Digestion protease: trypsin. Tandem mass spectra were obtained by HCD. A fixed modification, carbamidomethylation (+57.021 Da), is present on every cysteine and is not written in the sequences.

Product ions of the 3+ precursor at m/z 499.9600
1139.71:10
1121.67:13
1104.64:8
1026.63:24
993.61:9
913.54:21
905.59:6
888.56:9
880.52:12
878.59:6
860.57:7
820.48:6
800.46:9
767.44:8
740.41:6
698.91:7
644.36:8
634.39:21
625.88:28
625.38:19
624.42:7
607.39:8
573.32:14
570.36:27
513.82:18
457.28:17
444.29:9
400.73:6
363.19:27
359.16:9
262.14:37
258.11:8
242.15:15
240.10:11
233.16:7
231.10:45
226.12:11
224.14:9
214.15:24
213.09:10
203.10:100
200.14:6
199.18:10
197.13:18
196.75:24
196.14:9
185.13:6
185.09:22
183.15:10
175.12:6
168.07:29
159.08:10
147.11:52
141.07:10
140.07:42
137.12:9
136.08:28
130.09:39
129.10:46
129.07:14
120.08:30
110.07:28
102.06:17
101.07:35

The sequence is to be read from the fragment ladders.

Since the precursor at m/z 499.9600 has charge 3+, its neutral mass is 1496.858 Da.

y series, read from the C-terminus, beginning at water plus a proton (19.018):
y1 147.11: +128.09 = K
y2 262.14: +115.03 = D
y3 363.19: +101.05 = T
y5 573.32: +210.13 = possibly L/I + P
y6 644.36: +71.04 = A
y7 800.46: +156.10 = R
y8 913.54: +113.08 = L/I
y9 1026.63: +113.09 = L/I
y10 1139.71: +113.08 = L/I
From the last y ion up to MH+: 358.16 = a gap, left open

Starting from a proton (1.007), the b series reads from the N-terminus:
b2 231.10: +230.09 = possibly E + T, or M + V
b3 359.16: +128.06 = Q

That gives [230.09]QLLLRA[210.13]TDK; these steps do not settle the rest. I and L are not distinguished.

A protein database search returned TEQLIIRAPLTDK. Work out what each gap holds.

The gap of 230.09 is TE, calculated 230.090.
The gap of 210.13 is PL, calculated 210.137.
The whole peptide comes to 1496.856 Da, against 1496.858 measured.

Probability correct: 0.99
Explained peaks:
147.11  y1
262.14  y2
363.19  y3
573.32  y5
644.36  y6
800.46  y7
400.73  y7^2+
913.54  y8
457.28  y8^2+
1026.63  y9
513.82  y9^2+
1139.71  y10
570.36  y10^2+
634.39  y11^2+
698.91  y12^2+
231.10  b2
359.16  b3
129.10  y1-H2O
130.09  y1-NH3
625.38  y11-H2O^2+
625.88  y11-NH3^2+
213.09  b2-H2O
203.10  a2
214.15  int(QL-CO)
240.10  int(EQ-H2O)
242.15  int(QL)
258.11  int(EQ)
101.07  immonium Q
102.06  immonium E